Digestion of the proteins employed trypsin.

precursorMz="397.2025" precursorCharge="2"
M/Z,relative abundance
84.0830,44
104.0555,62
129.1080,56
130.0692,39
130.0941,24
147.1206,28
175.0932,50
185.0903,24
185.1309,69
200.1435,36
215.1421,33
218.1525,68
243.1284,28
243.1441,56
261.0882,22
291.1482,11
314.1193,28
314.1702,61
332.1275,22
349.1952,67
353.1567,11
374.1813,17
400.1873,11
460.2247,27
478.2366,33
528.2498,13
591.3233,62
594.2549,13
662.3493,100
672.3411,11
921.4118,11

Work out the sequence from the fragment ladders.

Precursor m/z 397.2025 at 2+ works out to 792.390 Da neutral mass.

y ladder as read from the C-terminus, with water plus a proton (19.018) as the base:
y2 218.1525: +199.1347 = a mass that would fit A + K
y3 349.1952: +131.0427 = M
y4 478.2366: +129.0414 = E
y5 591.3233: +113.0867 = L/I
y6 662.3493: +71.0260 = A
Beyond the last y ion, up to the whole peptide (MH+): 131.05 = M

These singly charged ions give only part of the sequence: MALEM[gap 199.1347]. Read L as L or I.

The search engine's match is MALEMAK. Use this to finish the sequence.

AK weighs 199.132, for the gap of 199.1347.
Whole peptide: calculated 792.387 Da, measured 792.390.

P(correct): 0.99
Annotation: imm(K-NH3) 84.0830, imm(M) 104.0555, a2 175.0932, int AL 185.1309, y2-H2O 200.1435, y2 218.1525, y3 349.1952, int LEM 374.1813, y4-H2O 460.2247, y4 478.2366, y5 591.3233, y6 662.3493